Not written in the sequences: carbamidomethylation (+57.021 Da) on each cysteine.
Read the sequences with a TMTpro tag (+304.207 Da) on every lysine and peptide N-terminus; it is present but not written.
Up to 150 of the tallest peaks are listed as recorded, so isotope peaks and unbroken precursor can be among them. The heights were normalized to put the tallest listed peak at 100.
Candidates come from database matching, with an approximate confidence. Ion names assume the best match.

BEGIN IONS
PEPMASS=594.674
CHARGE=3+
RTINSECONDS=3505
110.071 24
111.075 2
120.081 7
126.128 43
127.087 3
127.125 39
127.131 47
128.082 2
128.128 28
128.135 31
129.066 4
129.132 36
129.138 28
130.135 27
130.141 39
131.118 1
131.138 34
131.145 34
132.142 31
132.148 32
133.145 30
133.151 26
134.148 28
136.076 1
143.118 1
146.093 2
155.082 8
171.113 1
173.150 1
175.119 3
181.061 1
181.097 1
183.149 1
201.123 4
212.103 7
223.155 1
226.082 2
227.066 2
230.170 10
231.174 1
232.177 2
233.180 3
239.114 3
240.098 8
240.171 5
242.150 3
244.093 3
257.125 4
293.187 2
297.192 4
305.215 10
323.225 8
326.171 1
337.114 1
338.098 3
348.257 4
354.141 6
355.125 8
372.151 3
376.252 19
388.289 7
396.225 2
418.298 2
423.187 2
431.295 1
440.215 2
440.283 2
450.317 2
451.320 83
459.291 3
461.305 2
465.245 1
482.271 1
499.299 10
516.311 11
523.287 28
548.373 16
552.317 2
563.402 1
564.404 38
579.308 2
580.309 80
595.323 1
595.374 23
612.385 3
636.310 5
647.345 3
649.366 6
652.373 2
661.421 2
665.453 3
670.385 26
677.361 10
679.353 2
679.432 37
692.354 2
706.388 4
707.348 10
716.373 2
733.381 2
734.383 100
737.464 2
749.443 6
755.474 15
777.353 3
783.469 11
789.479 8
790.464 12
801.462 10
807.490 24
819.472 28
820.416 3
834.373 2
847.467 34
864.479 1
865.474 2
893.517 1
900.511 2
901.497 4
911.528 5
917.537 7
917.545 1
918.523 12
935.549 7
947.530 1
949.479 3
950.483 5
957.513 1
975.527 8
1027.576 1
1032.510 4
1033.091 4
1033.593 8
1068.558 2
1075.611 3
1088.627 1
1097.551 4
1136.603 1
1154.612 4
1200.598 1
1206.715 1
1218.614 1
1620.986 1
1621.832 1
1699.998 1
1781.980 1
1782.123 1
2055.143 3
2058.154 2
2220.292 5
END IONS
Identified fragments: 126.128 reporter, 127.087 int(GP-CO), 127.125 reporter, 127.131 reporter, 128.128 reporter, 128.135 reporter, 129.132 reporter, 129.138 reporter, 130.135 reporter, 130.141 reporter, 131.138 reporter, 131.145 reporter, 132.142 reporter, 132.148 reporter, 133.145 reporter, 133.151 reporter, 134.148 reporter, 143.118 int(GI-CO), 155.082 int(GP), 171.113 int(GI), 212.103 int(GPG), 242.150 int(IQ), 244.093 int(QD), 257.125 int(QQ), 305.215 intact tag, 348.257 a1, 372.151 int(QQD), 376.252 b1, 396.225 int(PGIQ), 451.320 y1, 459.291 b2-CH4SO, 516.311 y6-NH3++, 523.287 b2, 552.317 a3, 564.404 y2, 580.309 b3, 649.366 a4, 661.421 y3-H2O, 670.385 b5-CH4SO, 677.361 b4, 679.432 y3, 706.388 a5, 716.373 b5-H2O, 734.383 b5, 783.469 b6-CH4SO, 789.479 y4-H2O, 790.464 y4-NH3, 807.490 y4, 819.472 a6, 847.467 b6, 911.528 b7-CH4SO, 917.537 y5-H2O, 918.523 y5-NH3, 935.549 y5, 947.530 a7, 957.513 b7-H2O, 975.527 b7, 1088.627 y7-NH3, 1154.612 b9-CH4SO, 1200.598 b9-H2O, 1218.614 b9
Likeliest peptide: AM[Oxidation]GPGIQQDIK (99%)
Modified residues: oxidation on M2
Share of listed intensity explained: 78%
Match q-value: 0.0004
Organism: Rattus norvegicus
Measured neutral mass: 1781.000 Da

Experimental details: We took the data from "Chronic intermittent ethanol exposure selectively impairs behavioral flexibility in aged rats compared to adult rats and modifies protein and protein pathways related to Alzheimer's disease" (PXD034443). Organism(s): Rattus norvegicus. The proteins underwent trypsin digestion. Spectrometer: Q Exactive HF.